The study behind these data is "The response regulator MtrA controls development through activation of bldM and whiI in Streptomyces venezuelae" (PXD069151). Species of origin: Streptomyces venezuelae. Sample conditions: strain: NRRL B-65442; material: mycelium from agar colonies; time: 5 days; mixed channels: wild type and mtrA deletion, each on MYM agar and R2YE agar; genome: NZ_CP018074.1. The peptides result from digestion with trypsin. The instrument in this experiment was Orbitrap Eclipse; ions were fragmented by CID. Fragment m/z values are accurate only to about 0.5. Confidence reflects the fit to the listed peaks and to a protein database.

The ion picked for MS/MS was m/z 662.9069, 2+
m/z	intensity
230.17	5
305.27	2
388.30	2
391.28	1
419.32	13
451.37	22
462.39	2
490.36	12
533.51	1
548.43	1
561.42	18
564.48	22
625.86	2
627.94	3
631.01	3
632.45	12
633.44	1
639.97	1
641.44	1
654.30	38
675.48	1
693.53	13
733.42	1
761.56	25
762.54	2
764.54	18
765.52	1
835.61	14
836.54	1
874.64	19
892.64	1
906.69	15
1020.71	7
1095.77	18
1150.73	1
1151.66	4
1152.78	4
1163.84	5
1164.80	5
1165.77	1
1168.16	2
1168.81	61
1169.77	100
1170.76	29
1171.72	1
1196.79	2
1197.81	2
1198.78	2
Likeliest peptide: [TMTpro]-NAAAELK[TMTpro]
Certainty: 99%
Also possible: nothing close
Molecular formula: C46[13C]14H103N11[15N]4O17
Calculated mass: 1323.8007 Da
Mass error: -1.1 ppm
Intensity explained: 48%
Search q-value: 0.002
Precursor neutral mass: 1323.799 Da
Assigned peaks: b1 419.32, y1 451.37, a2 462.39, b2 490.36, b3 561.42, y2 564.48, b4 632.45, b4+i 633.44, precursor-H2O²⁺ 654.30, y3 693.53, b5 761.56, b5+i 762.54, y4 764.54, y4+i 765.52, y5 835.61, y5+i 836.54, b6 874.64, y6 906.69